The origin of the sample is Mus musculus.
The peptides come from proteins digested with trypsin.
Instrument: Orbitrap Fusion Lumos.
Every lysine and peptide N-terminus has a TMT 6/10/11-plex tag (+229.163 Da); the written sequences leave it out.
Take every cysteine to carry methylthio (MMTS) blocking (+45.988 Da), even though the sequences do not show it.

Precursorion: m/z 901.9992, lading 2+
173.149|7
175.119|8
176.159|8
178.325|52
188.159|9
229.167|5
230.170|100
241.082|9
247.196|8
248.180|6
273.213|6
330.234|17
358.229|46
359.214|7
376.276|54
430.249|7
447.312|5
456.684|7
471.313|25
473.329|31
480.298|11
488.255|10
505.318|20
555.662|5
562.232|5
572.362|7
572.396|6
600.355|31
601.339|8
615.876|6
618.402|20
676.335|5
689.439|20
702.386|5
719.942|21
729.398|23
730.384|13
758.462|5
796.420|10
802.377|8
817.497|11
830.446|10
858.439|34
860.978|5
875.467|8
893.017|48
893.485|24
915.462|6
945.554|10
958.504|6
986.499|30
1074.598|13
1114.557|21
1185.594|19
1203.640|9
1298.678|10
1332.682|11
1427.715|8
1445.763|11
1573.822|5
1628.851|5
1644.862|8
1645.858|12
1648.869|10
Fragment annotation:
mz,ion
376.276,y1
505.318,y2
618.402,y3
689.439,y4
817.497,y5
945.554,y6
1074.598,y7
1203.640,y8
1332.682,y9
1445.763,y10
358.229,b1
471.313,b2
600.355,b3
729.398,b4
858.439,b5
986.499,b6
1114.557,b7
1185.594,b8
1298.678,b9
1427.715,b10
330.234,a1
572.362,a3
830.446,a5
958.504,a6
893.485,parent-NH3++
230.170,whole tag
Best candidate: QLEEEQQALQ(deam)K
Assignment confidence: 99%
Runners-up: n/a
PTMs: deamidation on Q10 | Molecular formula: C72[13C]8H133N17[15N]2O27 | Calculated mass: 1801.9827 Da | Cleavages seen: 10 of 10 | From protein: Tropomyosin beta chain (Tpm2, P58774) | Position in protein: 38-48 | Observed mass: 1801.984 Da